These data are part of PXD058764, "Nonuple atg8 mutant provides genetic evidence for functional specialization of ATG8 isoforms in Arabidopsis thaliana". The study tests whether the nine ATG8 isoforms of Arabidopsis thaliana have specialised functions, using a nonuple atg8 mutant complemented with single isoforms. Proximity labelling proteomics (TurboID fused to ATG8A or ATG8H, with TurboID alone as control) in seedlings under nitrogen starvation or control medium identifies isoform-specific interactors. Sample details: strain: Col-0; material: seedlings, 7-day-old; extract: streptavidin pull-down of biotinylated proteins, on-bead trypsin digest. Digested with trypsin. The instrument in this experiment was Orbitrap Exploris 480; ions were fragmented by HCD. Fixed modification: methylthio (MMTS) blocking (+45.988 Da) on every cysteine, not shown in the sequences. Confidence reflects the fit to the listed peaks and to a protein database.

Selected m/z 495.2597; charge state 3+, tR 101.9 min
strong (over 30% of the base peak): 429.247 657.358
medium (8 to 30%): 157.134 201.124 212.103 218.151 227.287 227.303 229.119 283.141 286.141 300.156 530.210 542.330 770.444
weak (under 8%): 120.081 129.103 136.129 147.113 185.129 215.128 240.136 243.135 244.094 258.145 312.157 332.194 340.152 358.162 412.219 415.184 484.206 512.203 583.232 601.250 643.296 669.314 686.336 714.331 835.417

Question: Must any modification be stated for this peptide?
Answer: Nope.

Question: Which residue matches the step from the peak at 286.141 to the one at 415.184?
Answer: Here the gap is 129.043, a match for glutamate (E) with its residue mass of 129.043.

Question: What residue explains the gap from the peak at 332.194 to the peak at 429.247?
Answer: Taking the difference yields 97.053, in agreement with proline (P), residue mass 97.053.

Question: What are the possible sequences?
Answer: DGLEDLALDIPNAK
How sure: very high
Other possibilities: -

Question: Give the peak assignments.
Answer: 129.10 [y1-H2O], 147.11 [y1], 157.13 [LA-CO internal], 185.13 [LA internal], 201.12 [y2-NH3], 212.10 [PN internal], 215.13 [y4²⁺], 218.15 [y2], 229.12 [DL internal], 243.14 [LE internal], 258.15 [a3], 283.14 [PNA internal], 286.14 [b3], 300.16 [GLE internal], 332.19 [y3], 340.15 [LED-H2O internal], 358.16 [LED internal], 412.22 [y4-NH3], 415.18 [b4], 429.25 [y4], 512.20 [b5-H2O], 530.21 [b5], 542.33 [y5], 643.30 [b6], 657.36 [y6], 686.34 [a7], 714.33 [b7], 770.44 [y7]

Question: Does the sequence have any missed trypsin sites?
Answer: Zero missed sites.

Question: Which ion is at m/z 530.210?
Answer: The peak at m/z 530.210 belongs to b5, i.e. the first 5 residues (DGLED), charge 1+.

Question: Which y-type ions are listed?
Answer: y1, y2, y3, y4, y5, y6 and y7.